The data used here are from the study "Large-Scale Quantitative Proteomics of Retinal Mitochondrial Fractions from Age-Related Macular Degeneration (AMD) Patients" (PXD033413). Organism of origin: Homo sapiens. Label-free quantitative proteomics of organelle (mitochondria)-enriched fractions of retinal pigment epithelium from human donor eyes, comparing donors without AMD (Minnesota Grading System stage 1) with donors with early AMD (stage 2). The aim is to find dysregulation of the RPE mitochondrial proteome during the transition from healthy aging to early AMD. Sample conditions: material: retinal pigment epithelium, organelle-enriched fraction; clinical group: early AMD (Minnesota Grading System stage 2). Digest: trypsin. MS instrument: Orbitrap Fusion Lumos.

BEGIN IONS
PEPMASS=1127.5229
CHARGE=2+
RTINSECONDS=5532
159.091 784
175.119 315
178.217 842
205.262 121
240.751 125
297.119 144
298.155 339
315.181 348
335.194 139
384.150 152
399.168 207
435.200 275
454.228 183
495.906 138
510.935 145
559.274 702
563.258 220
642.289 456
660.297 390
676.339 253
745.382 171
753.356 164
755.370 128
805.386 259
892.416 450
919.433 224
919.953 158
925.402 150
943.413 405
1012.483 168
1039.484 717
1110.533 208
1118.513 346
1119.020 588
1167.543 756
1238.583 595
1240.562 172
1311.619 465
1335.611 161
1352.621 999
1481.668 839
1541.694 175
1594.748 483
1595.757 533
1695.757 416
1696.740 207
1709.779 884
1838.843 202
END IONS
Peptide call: ETWKDLENAQFSEIQMER (99%)
Mods: none | Formula: C97H148N26O34S | Theoretical neutral mass: 2253.0372 Da | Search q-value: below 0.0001 | Source protein: Thiol S-methyltransferase TMT1B (TMT1B, Q6UX53) | Protein positions: 207-224 | Protein's organism: Homo sapiens | Neutral mass: 2253.031 Da | Residues whose order the peaks leave open: E1-T2, M16-E17
Fragment annotation: immonium W = 159.091, y1 = 175.119, internal-WK = 315.181, b3-H2O = 399.168, y3 = 435.200, y4 = 563.258, b5-H2O = 642.289, b5 = 660.297, y5 = 676.339, b6-H2O = 755.370, y6 = 805.386, y7 = 892.416, y15(2+) = 919.433, y16(2+) = 1012.483, y8 = 1039.484, parent-H2O(2+) = 1118.513, parent-H2O(2+) 13C = 1119.020, y9 = 1167.543, y10 = 1238.583, y11 = 1352.621, y12 = 1481.668, y13 = 1594.748, y13 13C = 1595.757, y14 = 1709.779